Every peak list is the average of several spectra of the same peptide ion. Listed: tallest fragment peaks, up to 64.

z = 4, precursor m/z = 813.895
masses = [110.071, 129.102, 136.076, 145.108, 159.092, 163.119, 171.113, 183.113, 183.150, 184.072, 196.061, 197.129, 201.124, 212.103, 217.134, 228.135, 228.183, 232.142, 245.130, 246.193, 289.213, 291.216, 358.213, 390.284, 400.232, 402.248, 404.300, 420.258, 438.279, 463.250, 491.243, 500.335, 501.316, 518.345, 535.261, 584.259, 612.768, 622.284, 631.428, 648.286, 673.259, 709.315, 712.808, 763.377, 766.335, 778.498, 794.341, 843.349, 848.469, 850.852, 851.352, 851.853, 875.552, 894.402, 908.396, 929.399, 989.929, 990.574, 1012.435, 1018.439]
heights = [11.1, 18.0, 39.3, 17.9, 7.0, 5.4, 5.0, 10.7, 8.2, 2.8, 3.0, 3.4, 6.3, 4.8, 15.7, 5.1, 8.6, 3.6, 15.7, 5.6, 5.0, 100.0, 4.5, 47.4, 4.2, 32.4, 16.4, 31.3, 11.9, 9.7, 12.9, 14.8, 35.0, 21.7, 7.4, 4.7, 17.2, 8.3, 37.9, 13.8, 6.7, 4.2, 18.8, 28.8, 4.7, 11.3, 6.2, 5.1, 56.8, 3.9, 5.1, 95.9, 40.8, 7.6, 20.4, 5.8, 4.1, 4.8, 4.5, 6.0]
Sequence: [iTRAQ4plex]-SC[Carbamidomethyl]VMSGYTHGAEYDIYGINDPFLQVK[iTRAQ4plex] (almost certain)
Modifications: an iTRAQ 4-plex tag on the N-terminus, carbamidomethylation on C2 and an iTRAQ 4-plex tag on K26 | Molecular formula: C140[13C]6H218N34[15N]2O44S2 | Bond coverage: 22 of 25 | Residues whose order the peaks leave open: C2-V3, T8-H9, I18-N19
Ion assignments:
H immonium 110.071
Y immonium 136.076
cleaved tag 145.108
internal GI 171.113
internal PF-CO 217.134
internal IN 228.135
b1 232.142
internal PF 245.130
y1 291.216
internal PFL 358.213
y2 390.284
y6++ 438.279
a3 463.250
b3 491.243
y3-H2O 500.335
y3-NH3 501.316
y3 518.345
b9++ 584.259
b10++ 612.768
b4 622.284
y4 631.428
b11++ 648.286
b5 709.315
b12++ 712.808
b6 766.335
y5 778.498
b13++ 794.341
b14++ 851.853
y6 875.552
b15++ 908.396
b7 929.399
b16++ 989.929
y7 990.574
b8-H2O 1012.435
b17++ 1018.439

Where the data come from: The biological material was derived from Plasmodium falciparum. The peptide ions were fragmented by HCD.